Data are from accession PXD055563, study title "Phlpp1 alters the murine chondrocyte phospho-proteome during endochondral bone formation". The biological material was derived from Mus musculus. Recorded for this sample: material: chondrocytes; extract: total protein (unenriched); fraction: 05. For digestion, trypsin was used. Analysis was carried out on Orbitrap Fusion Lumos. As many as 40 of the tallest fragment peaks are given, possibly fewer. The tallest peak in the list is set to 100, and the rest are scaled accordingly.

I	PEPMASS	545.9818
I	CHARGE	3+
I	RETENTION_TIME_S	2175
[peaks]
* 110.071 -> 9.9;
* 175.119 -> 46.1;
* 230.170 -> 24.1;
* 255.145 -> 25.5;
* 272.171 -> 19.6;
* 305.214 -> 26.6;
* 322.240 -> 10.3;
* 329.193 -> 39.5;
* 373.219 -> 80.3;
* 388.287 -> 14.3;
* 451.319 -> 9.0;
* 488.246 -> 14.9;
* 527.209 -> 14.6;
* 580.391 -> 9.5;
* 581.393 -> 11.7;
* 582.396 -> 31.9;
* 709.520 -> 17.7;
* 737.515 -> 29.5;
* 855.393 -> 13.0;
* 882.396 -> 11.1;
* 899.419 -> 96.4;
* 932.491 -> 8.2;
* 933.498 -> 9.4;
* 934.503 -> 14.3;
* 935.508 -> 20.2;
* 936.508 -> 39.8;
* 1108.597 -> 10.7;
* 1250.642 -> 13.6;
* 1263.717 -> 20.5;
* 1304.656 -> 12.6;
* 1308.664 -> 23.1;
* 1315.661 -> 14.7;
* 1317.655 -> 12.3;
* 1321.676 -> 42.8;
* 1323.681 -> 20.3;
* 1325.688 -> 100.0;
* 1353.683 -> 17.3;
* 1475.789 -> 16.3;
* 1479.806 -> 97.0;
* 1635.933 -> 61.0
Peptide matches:
- [TMTpro]-K[TMTpro]PGAGEDTPR (99%)
Calculated monoisotopic mass: 1634.9237 Da
Mass error: -0.1 ppm
Share of listed intensity explained: 42%
Cleavages seen: 5 of 9
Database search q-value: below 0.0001
Source protein: Cyclin-G-associated kinase (Gak, Q99KY4)
Organism: Mus musculus
Peaks accounted for:
mz,ion
175.12,y1
272.17,y2
373.22,y3
488.25,y4
899.42,y9
737.52,b1
1263.72,b7
255.15,y2-NH3
882.40,y9-NH3
709.52,a1
1635.93,p
527.21,int. PGAGED
305.21,tag ion